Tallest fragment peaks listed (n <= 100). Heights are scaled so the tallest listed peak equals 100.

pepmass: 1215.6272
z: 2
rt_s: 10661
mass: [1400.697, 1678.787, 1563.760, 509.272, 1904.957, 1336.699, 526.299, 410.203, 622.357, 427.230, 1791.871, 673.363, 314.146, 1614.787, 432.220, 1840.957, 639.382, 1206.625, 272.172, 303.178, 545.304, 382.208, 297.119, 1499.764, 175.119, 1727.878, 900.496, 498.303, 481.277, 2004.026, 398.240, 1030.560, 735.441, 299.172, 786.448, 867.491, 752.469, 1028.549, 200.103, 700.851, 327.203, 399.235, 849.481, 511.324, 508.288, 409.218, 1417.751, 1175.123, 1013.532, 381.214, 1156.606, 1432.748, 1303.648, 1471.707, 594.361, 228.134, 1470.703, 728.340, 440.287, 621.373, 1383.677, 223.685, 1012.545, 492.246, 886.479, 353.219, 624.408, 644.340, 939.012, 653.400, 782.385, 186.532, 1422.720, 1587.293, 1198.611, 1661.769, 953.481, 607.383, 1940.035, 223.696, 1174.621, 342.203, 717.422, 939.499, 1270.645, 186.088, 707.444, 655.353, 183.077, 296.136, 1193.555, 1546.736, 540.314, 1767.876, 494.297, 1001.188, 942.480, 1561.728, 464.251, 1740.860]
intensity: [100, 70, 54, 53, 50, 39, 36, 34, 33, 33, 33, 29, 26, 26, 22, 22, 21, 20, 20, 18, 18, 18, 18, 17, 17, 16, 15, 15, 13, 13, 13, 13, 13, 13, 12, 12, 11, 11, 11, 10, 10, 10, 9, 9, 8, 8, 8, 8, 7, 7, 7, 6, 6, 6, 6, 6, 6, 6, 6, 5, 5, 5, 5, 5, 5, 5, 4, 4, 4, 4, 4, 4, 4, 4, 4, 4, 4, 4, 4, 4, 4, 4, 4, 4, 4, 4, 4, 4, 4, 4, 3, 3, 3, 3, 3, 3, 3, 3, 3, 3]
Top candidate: QANLVLLDYPM(+15.99)QQNIQLEQR 0.99
Modified residues: oxidation on M11
Precursor error: +1.1 ppm
Bond coverage: 18 of 19
Neutral mass: 2429.240 Da
Order not shown by the fragments: Q1-A2
Peak assignments: 175.119 y1; 183.077 b2-NH3; 186.088 AN internal; 200.103 b2; 228.134 NL internal; 296.136 b3-H2O; 297.119 b3-NH3; 299.172 ANL internal; 303.178 y2; 314.146 b3; 327.203 NLV internal; 342.203 LLD internal; 398.240 ANLV internal; 399.235 a4; 409.218 b4-H2O; 410.203 b4-NH3; 427.230 b4; 432.220 y3; 440.287 NLVL internal; 498.303 a5; 508.288 b5-H2O; 509.272 b5-NH3; 526.299 b5; 545.304 y4; 621.373 b6-H2O; 622.357 b6-NH3; 639.382 b6; 655.353 y5-H2O; 673.363 y5; 700.851 y11 2+; 728.340 PM(+15.99)QQNI internal; 735.441 b7-NH3; 752.469 b7; 782.385 y12 2+; 786.448 y6; 849.481 b8-H2O; 867.491 b8; 900.496 y7; 1012.545 b9-H2O; 1013.532 b9-NH3; 1028.549 y8; 1030.560 b9; 1156.606 y9; 1206.625 prec-H2O 2+; 1303.648 y10; 1336.699 y11-CH4SO; 1383.677 y11-NH3; 1400.697 y11; 1499.764 y12-CH4SO; 1546.736 y12-NH3; 1563.760 y12; 1614.787 y13-CH4SO; 1661.769 y13-NH3; 1678.787 y13; 1727.878 y14-CH4SO; 1740.860 b15-NH3; 1791.871 y14; 1840.957 y15-CH4SO; 1904.957 y15; 1940.035 y16-CH4SO; 2004.026 y16

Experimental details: Species sampled: Drosophila melanogaster. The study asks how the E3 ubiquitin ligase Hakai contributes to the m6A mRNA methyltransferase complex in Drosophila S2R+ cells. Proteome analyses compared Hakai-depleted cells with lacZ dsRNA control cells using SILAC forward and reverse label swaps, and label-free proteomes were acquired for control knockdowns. Experimental condition: strain: S2R+; material: cells; genotype: control knockdown (lacZ dsRNA). Digested with trypsin. Mass spectrometer: Q Exactive Plus. Fragmentation method: HCD.